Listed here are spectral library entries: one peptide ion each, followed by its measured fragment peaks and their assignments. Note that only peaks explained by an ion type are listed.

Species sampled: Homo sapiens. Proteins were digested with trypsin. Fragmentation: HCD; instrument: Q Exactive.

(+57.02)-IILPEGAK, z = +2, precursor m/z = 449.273
102.0551	7	E immonium
129.1023	16	y1-H2O
130.0863	5	y1-NH3
143.1179	100	a1
147.1128	5	y1
200.1396	8	y2-H2O
227.1020	3	internal PE
256.2019	30	a2
257.1608	47	y3-H2O
275.1716	11	y3
284.1250	5	internal PEG
284.1966	8	b2
355.1608	5	internal PEGA
501.2672	28	y5
596.3397	4	y6-H2O
614.3510	24	y6
727.4343	8	y7
Probability correct: 85%

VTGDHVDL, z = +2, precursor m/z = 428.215
110.0714	58	H immonium
132.1020	12	y1
173.1286	100	a2
201.1235	47	b2
247.1289	9	y2
310.1147	72	internal GDH
352.1621	9	internal DHV
409.1829	34	internal GDHV
411.1629	42	internal TGDH
482.2361	24	a5
483.2540	17	y4
510.2307	46	b5
655.3057	31	y6
756.3517	54	y7
Probability correct: 99%